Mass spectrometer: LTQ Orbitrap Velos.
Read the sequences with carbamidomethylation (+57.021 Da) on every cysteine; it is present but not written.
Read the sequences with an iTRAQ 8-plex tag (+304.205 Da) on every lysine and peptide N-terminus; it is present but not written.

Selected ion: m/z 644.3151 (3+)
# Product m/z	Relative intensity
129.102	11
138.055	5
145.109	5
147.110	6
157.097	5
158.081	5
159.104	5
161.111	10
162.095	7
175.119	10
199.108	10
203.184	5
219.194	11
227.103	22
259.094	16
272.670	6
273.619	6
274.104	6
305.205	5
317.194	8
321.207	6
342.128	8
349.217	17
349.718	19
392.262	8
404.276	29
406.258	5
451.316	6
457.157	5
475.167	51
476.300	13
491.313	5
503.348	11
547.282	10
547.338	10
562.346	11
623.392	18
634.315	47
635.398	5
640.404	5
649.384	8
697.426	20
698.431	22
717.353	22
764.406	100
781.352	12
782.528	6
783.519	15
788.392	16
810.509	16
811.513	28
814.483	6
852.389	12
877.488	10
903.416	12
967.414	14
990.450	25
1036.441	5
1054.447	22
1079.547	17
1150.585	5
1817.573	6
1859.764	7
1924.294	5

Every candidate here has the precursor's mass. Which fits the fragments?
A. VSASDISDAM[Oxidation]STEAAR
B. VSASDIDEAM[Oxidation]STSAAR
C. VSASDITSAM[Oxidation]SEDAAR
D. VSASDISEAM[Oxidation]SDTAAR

Option: A; peptide: VSASDISDAM[Oxidation]STEAAR.

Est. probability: 0.99
Explained peaks: [(159.104, "y3++"), (175.119, "y1"), (274.104, "int ASD"), (317.194, "y3"), (404.276, "b1"), (491.313, "b2"), (547.282, "y5"), (562.346, "b3"), (634.315, "y6"), (649.384, "b4"), (717.353, "y7-CH4SO"), (764.406, "b5"), (781.352, "y7"), (788.392, "y8-CH4SO"), (852.389, "y8"), (877.488, "b6"), (903.416, "y9-CH4SO"), (967.414, "y9"), (990.450, "y10-CH4SO"), (1036.441, "y10-H2O"), (1054.447, "y10"), (1079.547, "b8"), (1150.585, "b9")]